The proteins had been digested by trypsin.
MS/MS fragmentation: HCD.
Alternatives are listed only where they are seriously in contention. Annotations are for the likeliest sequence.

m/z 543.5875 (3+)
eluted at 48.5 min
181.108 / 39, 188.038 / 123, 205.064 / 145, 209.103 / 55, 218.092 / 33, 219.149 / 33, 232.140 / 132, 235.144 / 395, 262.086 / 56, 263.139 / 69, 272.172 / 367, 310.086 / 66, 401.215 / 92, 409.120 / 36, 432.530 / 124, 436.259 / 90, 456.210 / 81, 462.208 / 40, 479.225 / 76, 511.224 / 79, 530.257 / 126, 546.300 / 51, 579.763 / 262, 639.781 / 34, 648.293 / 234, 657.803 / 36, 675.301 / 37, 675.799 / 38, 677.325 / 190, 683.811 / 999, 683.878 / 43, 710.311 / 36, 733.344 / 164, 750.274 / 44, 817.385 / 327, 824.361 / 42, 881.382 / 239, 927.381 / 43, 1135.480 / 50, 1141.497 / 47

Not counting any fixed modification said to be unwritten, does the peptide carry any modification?
Negative.

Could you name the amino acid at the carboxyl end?
That is arginine (R).

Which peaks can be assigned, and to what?
232.140 is y2 | 710.311 is y6 | 579.763 is y9++ | 648.293 is y10++ | 432.530 is y10+++ | 683.811 is y11++ | 456.210 is y11+++ | 733.344 is y12++ | 263.139 is b2 | 1141.497 is y9-NH3 | 639.781 is y10-NH3++ | 675.301 is y11-NH3++ | 235.144 is a2 | 181.108 is int. AH-CO | 209.103 is int. AH | 675.799 is y11-NH3++ isotope

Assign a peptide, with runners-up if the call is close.
YVAHYREEGYEGR - 99%
Probable co-eluting peptide: GM[Oxidation]GM[Oxidation]FEEPR [z=2] - 205.064 is b2 | 262.086 is b3 | 272.172 is y2 | 401.215 is y3 | 409.120 is b4 | 530.257 is y4 | 677.325 is y5 | 824.361 is y6 | 881.382 is y7